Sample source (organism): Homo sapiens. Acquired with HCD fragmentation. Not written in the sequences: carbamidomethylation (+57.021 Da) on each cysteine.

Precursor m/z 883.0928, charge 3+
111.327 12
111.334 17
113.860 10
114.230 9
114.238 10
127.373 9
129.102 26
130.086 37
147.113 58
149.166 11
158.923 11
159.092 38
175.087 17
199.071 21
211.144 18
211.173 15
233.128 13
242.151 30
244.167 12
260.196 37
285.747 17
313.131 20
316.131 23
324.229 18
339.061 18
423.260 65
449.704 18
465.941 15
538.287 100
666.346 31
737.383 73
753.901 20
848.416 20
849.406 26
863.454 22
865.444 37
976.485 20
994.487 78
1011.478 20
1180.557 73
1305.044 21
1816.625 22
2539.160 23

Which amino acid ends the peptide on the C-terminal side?
Lysine, symbol K.

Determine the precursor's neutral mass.
The expression (m/z − 1.00728) × 3 evaluates to 2646.257 Da.

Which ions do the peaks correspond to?
ion	m/z
y(1)	147.113
y(2)	260.196
y(3)	423.260
y(4)	538.287
y(5)	666.346
y(6)	737.383
y(7)	865.444
y(8)	994.487
y(9)	1180.557
b(2)	211.144
b(3)	324.229
b(9)	863.454
y(1)-H2O	129.102
y(1)-NH3	130.086
y(7)-NH3	848.416
y(8)-H2O	976.485
int(LQ)	242.151
int(WE)	316.131
immonium W	159.092

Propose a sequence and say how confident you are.
LPLPQEAGGM(+15.99)SELQWEQAQDYLK 99%